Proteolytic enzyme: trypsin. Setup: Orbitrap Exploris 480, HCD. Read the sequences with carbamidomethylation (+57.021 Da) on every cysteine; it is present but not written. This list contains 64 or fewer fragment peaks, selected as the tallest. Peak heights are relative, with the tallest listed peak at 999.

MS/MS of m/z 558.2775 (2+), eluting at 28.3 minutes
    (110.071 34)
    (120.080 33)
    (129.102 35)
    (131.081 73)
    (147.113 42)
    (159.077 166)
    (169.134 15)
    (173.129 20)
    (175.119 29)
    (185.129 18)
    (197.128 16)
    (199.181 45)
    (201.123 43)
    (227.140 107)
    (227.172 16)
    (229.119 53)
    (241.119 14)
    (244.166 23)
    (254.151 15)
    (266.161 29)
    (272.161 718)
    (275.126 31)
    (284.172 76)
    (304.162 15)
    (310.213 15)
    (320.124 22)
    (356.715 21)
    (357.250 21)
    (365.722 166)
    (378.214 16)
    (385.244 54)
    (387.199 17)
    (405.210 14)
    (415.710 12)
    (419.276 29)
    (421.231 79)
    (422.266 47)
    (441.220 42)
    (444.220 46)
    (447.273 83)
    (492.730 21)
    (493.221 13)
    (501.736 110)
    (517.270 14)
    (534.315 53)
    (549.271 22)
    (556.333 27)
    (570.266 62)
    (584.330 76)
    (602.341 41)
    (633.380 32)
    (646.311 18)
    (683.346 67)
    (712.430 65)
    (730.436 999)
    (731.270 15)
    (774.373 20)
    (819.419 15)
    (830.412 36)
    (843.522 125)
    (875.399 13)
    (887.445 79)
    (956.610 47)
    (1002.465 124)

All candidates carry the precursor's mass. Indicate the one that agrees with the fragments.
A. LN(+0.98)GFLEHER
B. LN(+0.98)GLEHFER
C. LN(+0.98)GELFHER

A = LN(+0.98)GFLEHER.

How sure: 99%
Peak identities: {"y1": 175.119, "y2": 304.162, "y3": 441.220, "y4": 570.266, "y5": 683.346, "y6": 830.412, "y6(2+)": 415.710, "y7": 887.445, "y7(2+)": 444.220, "y8": 1002.465, "y8(2+)": 501.736, "b2": 229.119, "y8-H2O(2+)": 492.730, "y8-NH3(2+)": 493.221, "a2": 201.123, "prec-H2O(2+)": 549.271, "Imm-H": 110.071, "Imm-F": 120.080}